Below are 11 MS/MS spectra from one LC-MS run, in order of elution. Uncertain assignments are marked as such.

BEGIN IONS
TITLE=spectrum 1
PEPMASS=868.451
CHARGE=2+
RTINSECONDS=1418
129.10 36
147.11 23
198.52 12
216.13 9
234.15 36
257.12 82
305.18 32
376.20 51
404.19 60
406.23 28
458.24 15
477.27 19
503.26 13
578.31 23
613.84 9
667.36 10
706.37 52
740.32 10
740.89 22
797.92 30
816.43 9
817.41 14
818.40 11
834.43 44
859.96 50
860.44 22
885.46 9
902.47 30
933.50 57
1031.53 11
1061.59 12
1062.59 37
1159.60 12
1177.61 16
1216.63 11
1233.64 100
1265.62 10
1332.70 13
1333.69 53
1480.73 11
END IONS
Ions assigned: 147.11 = y1; 234.15 = y2; 305.18 = y3; 406.23 = y4; 477.27 = y5; 578.31 = y6; 706.37 = y8; 834.43 = y9; 933.50 = y10; 1061.59 = y11; 1233.64 = y13; 1332.70 = y14; 257.12 = b3; 404.19 = b4; 503.26 = b5; 902.47 = b9; 129.10 = y1-H2O; 216.13 = y2-H2O; 816.43 = y9-H2O; 817.41 = y9-NH3; 1159.60 = y12-NH3; 1216.63 = y13-NH3; 885.46 = b9-NH3; 376.20 = a4
Top hit: AANFVGDKVQGATATASK - 99%
Matched intensity: 70%
Backbone bonds with an ion: 13 of 17
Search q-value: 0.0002

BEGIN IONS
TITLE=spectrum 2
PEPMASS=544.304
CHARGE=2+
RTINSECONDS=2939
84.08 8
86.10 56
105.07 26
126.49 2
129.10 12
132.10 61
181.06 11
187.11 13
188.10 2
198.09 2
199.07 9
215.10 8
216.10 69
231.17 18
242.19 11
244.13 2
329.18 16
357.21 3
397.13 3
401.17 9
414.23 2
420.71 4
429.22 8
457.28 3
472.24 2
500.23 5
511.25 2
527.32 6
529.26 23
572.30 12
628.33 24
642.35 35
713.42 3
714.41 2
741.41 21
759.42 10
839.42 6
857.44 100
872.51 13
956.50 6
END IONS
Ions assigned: 132.10 = y1; 231.17 = y2; 759.42 = y7; 872.51 = y8; 216.10 = b2; 329.18 = b3; 457.28 = b4; 572.30 = b5; 857.44 = b8; 429.22 = b8^2; 956.50 = b9; 741.41 = y7-H2O; 198.09 = b2-H2O; 199.07 = b2-NH3; 839.42 = b8-H2O; 420.71 = b8-NH3^2; 188.10 = a2; 187.11 = int(DV-CO); 215.10 = int(DV); 242.19 = int(LK); 244.13 = int(KD); 357.21 = int(LKD); 401.17 = int(DGLD); 414.23 = int(LKDG); 84.08 = immonium K-NH3; 86.10 = immonium L/I
Top hit: SQLKDGLDVL - 99%
Matched intensity: 75%
Backbone bonds with an ion: 6 of 9
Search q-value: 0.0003

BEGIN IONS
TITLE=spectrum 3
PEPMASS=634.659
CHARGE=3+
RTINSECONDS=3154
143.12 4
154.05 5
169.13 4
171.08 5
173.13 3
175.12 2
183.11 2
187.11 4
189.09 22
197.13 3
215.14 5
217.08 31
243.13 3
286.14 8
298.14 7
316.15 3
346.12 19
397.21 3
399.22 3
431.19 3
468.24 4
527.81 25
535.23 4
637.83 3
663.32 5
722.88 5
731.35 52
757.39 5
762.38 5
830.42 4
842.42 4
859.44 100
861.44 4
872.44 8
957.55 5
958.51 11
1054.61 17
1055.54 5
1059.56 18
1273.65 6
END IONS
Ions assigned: 663.32 = y5; 762.38 = y6; 859.44 = y7; 958.51 = y8; 1059.56 = y9; 1273.65 = y11; 217.08 = b2; 346.12 = b3; 842.42 = y7-NH3; 189.09 = a2; 169.13 = int(VP-CO); 197.13 = int(VP); 215.14 = int(EL-CO); 243.13 = int(EL); 286.14 = int(GID); 298.14 = int(DVT-H2O); 316.15 = int(DVT); 399.22 = int(LGID)
Top hit: SEELGIDVTVPVEC[Carbamidomethyl]ARK - 99%
Matched intensity: 60%
Backbone bonds with an ion: 8 of 16
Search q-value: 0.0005

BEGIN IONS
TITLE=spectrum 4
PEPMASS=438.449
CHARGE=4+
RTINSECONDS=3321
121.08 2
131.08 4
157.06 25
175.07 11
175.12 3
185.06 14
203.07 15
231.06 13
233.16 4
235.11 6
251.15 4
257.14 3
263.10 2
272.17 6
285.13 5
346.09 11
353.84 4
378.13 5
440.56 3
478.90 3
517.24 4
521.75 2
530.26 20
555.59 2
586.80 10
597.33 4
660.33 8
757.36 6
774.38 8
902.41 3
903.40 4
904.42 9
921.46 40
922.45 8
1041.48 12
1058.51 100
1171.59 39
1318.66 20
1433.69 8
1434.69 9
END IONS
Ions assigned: 175.12 = y1; 272.17 = y2; 774.38 = y5; 921.46 = y6; 1058.51 = y7; 1171.59 = y8; 1318.66 = y9; 1433.69 = y10; 203.07 = b2; 597.33 = y4-NH3; 757.36 = y5-NH3; 904.42 = y6-NH3; 1041.48 = y7-NH3; 185.06 = b2-H2O; 175.07 = a2; 231.06 = int(DD); 235.11 = int(DF-CO); 251.15 = int(IH); 257.14 = int(HF-CO); 263.10 = int(DF); 285.13 = int(HF); 346.09 = int(DDD); 378.13 = int(DDF); 1434.69 = y10 isotope
Top hit: SDDDFIHFC[Carbamidomethyl]WRPR - 99%
Matched intensity: 77%
Backbone bonds with an ion: 9 of 12
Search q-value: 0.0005

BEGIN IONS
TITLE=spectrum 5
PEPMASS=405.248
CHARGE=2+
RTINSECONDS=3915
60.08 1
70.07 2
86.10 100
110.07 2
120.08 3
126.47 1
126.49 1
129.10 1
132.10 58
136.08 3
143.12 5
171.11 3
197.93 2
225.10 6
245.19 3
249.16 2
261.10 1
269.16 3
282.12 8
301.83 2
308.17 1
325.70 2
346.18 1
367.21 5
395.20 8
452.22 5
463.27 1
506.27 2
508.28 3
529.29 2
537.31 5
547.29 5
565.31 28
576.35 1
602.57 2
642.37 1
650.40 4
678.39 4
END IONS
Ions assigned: 132.10 = y1; 245.19 = y2; 225.10 = b2; 282.12 = b3; 395.20 = b4; 508.28 = b5; 565.31 = b6; 678.39 = b7; 547.29 = b6-H2O; 367.21 = a4; 537.31 = a6; 650.40 = a7; 143.12 = int(GL-CO); 171.11 = int(GL); 308.17 = int(HGL); 86.10 = immonium L/I; 110.07 = immonium H
Top hit: SHGLLGLL - 99%
Matched intensity: 86%
Backbone bonds with an ion: 6 of 7
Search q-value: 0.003

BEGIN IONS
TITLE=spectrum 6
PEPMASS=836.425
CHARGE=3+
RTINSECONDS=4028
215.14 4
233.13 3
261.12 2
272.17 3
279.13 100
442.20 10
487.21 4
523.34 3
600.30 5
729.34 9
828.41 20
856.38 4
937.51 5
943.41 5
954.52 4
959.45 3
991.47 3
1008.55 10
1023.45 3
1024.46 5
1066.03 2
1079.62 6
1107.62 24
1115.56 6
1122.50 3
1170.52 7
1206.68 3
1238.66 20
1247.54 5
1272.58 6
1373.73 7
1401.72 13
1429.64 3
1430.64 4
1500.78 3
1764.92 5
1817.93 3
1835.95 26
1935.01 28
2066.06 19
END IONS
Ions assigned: 279.13 = y2; 442.20 = y3; 487.21 = b5; 600.30 = b6; 729.34 = b7; 828.41 = b8; 1764.92 = b17; 1835.95 = b18; 1935.01 = b19; 2066.06 = b20; 261.12 = y2-H2O; 1817.93 = b18-H2O; 523.34 = int(PVAVR)
Top hit: AGDKDLEVPVAVRPTSEAVMYPY - 90%
Matched intensity: 59%
Backbone bonds with an ion: 9 of 22
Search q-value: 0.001

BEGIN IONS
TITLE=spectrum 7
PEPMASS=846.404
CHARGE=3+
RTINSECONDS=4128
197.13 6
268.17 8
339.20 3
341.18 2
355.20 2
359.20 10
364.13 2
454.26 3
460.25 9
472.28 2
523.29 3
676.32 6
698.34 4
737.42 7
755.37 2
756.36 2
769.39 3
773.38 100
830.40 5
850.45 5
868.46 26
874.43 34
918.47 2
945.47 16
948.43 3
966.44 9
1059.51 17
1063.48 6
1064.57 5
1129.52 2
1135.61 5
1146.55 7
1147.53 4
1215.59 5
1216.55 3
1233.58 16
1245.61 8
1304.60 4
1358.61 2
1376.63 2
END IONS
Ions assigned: 359.20 = y3; 460.25 = y4; 676.32 = y6; 773.38 = y7; 874.43 = y8; 945.47 = y9; 1059.51 = y10; 1146.55 = y11; 1304.60 = y13; 472.28 = b5; 966.44 = b9; 1063.48 = b10; 1233.58 = b12; 755.37 = y7-H2O; 756.36 = y7-NH3; 1129.52 = y11-NH3; 1216.55 = y12-NH3; 1358.61 = y14-NH3; 341.18 = b4-H2O; 454.26 = b5-H2O; 737.42 = b8-H3PO4; 868.46 = b9-H3PO4; 948.43 = b9-H2O; 1064.57 = b11-H3PO4; 1135.61 = b12-H3PO4; 1215.59 = b12-H2O; 197.13 = int(PV); 268.17 = int(PVA); 339.20 = int(PVAA); 364.13 = int(S[Phospho]PV)
Top hit: VSATLS[Phospho]PVMPVAASSNATPSETPSR - 90%
Matched intensity: 89%
Backbone bonds with an ion: 12 of 24
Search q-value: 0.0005

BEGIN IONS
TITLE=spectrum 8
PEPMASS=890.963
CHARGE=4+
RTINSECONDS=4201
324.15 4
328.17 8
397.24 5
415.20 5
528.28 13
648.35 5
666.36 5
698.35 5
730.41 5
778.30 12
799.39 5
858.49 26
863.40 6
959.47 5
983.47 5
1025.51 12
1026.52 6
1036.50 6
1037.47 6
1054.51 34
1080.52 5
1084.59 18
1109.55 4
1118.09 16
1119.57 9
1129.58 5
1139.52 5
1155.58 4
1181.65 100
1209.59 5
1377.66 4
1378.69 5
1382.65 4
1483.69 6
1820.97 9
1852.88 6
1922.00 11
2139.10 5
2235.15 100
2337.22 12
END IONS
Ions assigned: 648.35 = y6; 858.49 = y8; 1084.59 = y10; 1181.65 = y11; 1820.97 = y17; 2235.15 = y21; 397.24 = b4; 528.28 = b5; 324.15 = int(PPE); 328.17 = int(PVM); 415.20 = int(SPVM)
Top hit: LSPVMPVAASSNATPSETPSRDIAPPEPLSLEATK - 90%
Matched intensity: 57%
Backbone bonds with an ion: 8 of 34
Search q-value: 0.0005

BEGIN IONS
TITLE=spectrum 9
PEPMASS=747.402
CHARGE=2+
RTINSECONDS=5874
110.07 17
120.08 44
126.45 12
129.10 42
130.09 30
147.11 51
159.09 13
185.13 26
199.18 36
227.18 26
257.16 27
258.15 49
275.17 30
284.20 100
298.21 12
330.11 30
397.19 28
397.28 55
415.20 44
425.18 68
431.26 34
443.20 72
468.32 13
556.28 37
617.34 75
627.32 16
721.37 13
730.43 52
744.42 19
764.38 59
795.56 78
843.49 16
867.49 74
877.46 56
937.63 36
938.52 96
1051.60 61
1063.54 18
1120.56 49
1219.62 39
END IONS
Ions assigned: 147.11 = y1; 275.17 = y2; 431.26 = y4; 617.34 = y5; 730.43 = y6; 867.49 = y7; 938.52 = y8; 1051.60 = y9; 330.11 = b3; 443.20 = b4; 556.28 = b5; 627.32 = b6; 764.38 = b7; 877.46 = b8; 1063.54 = b9; 1120.56 = b10; 1219.62 = b11; 129.10 = y1-H2O; 130.09 = y1-NH3; 257.16 = y2-H2O; 258.15 = y2-NH3; 425.18 = b4-H2O; 415.20 = a4; 185.13 = int(LA); 199.18 = int(IL-CO); 227.18 = int(IL); 298.21 = int(ILA); 110.07 = immonium H; 159.09 = immonium W
Top hit: C[Pyro-carbamidomethyl]VSILAHLWGVQK - 70%

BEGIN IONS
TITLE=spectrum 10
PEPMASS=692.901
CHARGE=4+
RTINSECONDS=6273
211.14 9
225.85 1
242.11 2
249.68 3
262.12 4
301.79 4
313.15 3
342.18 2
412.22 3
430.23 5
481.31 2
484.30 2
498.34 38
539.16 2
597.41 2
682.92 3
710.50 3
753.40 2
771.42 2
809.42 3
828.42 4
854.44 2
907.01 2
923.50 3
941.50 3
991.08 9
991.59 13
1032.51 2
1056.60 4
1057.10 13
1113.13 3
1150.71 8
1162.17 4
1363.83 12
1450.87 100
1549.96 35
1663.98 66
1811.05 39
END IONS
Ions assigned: 498.34 = y4; 249.68 = y4^2; 597.41 = y5; 710.50 = y6; 1150.71 = y10; 1363.83 = y12; 1450.87 = y13; 484.30 = y13^3; 1549.96 = y14; 1663.98 = y15; 1811.05 = y16; 991.08 = y18^2; 430.23 = b5; 809.42 = b16^2; 481.31 = y4-NH3; 412.22 = b5-H2O; 211.14 = int(PI); 262.12 = int(FN)
Top hit: AVTGTPIM[Oxidation]GLFNVSGRPLTELVPLIR isolated at M+1 - 70%; AVTGTP[Oxidation]IMGLFNVSGRPLTELVPLIR isolated at M+1 - 20%

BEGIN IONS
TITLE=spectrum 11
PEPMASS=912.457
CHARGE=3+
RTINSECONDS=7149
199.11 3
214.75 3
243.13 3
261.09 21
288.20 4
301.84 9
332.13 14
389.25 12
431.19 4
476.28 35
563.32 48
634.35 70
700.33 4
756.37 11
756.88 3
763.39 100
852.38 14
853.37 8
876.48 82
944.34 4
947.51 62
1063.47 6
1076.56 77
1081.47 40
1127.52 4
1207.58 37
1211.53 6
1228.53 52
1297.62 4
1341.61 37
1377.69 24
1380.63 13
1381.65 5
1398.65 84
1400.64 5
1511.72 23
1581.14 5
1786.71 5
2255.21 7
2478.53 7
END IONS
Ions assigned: 288.20 = y2; 389.25 = y3; 476.28 = y4; 563.32 = y5; 634.35 = y6; 763.39 = y7; 876.48 = y8; 947.51 = y9; 1076.56 = y10; 199.11 = b2; 852.38 = b7; 1081.47 = b9; 1228.53 = b10; 1398.65 = b12; 1511.72 = b13; 1063.47 = b9-H2O; 1211.53 = b10-NH3; 1380.63 = b12-H2O; 1381.65 = b12-NH3; 243.13 = int(LE)
Top hit: TPPYTYETQFLGLM[Oxidation]EALEASSTIR isolated at M+1 - 90%
Matched intensity: 78%
Backbone bonds with an ion: 15 of 23
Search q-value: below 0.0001

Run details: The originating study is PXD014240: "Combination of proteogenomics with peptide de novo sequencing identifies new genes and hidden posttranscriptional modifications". The sample comes from Sordaria macrospora. Sample details: strain: R19027 (wild type); genotype: wild type; genome: PRJNA391581; material: mycelium; time: 7 days; medium: BMM liquid medium; method: trypsin digestion, pH 8. Proteolysis: trypsin.